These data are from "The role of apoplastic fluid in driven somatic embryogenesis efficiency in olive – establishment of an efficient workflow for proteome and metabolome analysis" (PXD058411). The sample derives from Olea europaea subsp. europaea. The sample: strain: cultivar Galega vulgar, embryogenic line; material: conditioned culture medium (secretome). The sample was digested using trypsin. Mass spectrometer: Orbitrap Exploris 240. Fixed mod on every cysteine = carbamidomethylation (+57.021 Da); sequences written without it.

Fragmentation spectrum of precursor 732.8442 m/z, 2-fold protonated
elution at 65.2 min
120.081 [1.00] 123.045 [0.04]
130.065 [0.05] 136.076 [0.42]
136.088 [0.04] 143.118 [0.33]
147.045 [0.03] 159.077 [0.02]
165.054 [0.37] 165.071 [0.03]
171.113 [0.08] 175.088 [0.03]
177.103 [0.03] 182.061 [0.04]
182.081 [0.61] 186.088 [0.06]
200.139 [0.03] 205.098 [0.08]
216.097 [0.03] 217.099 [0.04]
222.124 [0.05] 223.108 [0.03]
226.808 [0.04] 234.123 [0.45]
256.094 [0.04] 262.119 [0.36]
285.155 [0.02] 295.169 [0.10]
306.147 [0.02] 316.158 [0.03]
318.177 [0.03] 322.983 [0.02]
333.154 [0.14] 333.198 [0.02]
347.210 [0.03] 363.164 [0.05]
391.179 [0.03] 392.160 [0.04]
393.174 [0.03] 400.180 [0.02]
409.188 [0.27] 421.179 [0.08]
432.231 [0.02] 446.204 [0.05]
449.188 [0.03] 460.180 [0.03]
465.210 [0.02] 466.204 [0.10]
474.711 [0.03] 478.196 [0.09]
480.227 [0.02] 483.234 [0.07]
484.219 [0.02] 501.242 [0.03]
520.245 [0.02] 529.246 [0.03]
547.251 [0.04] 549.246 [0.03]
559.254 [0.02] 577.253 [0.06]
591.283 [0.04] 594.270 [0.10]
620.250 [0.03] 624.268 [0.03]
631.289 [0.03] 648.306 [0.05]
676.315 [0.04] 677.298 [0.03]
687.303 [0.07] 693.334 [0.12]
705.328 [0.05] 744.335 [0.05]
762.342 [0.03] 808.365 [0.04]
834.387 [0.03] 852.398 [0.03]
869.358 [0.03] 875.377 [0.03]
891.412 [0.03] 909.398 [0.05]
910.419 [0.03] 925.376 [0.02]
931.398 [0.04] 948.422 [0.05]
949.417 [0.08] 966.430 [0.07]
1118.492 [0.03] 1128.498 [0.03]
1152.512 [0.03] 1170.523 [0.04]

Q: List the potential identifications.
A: NFFGQVDTGFGIY (0.99)

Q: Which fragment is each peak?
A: 120.081 [immonium F]; 182.081 [y1]; 234.123 [a2]; 136.076 [immonium Y]; 262.119 [b2]; 143.118 [int GI-28]; 409.188 [b3]; 333.154 [int FGQ]; 693.334 [b6]; 295.169 [y2]; 594.270 [b5]; 466.204 [b4]; 171.113 [int GI]; 205.098 [int FG]; 949.417 [b9-17]; 966.430 [b9]; 186.088 [int GQ]; 948.422 [b9-18]; 909.398 [b8]; 363.164 [int TGFG]; 1170.523 [b11]; 808.365 [b7]; 676.315 [b6-17]; 392.160 [b3-17]; 891.412 [b8-18]; 1152.512 [b11-18]; 391.179 [b3-18]; 177.103 [int FG-28]; 449.188 [b4-17]; 285.155 [int GQV]; 400.180 [int GQVD]; 159.077 [int TG]; 480.227 [int FFGQ]; 306.147 [int TGF]

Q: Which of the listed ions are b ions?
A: b2, b3, b4, b5, b6, b7, b8, b9 and b11.

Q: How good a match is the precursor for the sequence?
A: The mass error is +1.2 ppm, as the calculated m/z is 732.8433.

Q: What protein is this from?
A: Gnk2-homologous domain-containing protein (OLEA9_A061082, A0A8S0PDB5), residues 122 to 134 (not unique: other genes encoding it, 3).